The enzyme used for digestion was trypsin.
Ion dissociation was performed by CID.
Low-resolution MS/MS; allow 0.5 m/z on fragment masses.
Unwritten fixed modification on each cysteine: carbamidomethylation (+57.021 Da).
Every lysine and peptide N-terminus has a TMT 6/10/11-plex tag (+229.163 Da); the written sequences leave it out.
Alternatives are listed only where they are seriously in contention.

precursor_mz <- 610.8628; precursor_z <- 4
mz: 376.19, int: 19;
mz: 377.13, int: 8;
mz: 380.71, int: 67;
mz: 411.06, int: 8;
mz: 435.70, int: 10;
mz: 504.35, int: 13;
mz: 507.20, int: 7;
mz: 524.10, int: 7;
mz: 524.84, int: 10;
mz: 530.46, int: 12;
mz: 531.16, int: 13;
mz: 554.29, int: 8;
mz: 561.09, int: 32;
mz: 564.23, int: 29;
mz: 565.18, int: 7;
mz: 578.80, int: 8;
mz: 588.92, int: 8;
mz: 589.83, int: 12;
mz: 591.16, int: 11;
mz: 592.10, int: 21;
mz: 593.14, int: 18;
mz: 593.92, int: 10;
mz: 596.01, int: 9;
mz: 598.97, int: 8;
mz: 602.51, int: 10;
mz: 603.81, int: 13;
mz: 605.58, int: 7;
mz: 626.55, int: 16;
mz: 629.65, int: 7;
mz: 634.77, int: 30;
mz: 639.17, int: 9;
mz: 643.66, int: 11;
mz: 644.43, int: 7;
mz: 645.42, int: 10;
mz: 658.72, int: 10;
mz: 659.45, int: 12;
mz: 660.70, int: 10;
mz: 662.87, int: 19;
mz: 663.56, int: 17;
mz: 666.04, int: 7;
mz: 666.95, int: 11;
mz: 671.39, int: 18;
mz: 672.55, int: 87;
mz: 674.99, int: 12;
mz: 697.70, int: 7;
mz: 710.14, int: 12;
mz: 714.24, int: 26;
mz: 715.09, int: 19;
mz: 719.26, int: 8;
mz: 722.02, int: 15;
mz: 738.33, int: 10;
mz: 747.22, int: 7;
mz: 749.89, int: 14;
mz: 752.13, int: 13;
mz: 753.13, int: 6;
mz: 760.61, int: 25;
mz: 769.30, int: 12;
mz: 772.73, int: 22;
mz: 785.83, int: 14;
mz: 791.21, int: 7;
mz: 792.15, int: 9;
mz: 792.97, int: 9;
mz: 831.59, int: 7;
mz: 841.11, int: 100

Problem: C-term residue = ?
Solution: K (lysine).

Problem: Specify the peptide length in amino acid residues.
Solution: 16 residues long.

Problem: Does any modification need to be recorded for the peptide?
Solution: Modifications to report: none.

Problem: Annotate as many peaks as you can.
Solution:
* 376.19 = y1 +K
* 507.20 = y2 +M
* 564.23 = y3 +G
* 760.61 = y5 +PV
* 380.71 = y5++
* 662.87 = b8++
* 841.11 = b11++ +PCV
* 565.18 = y3 iso1

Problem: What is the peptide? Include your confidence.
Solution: LVIEDAPKPCVPVGMK, probability 0.99

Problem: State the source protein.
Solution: Ankyrin-3 (Ank3, G5E8K5), residues 1898 to 1913.

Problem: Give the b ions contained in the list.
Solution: b8 and b11.

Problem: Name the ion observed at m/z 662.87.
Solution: m/z 662.87 is b8++: the first 8 residues (LVIEDAPK), charge 2+.

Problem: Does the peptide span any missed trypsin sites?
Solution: No site was missed.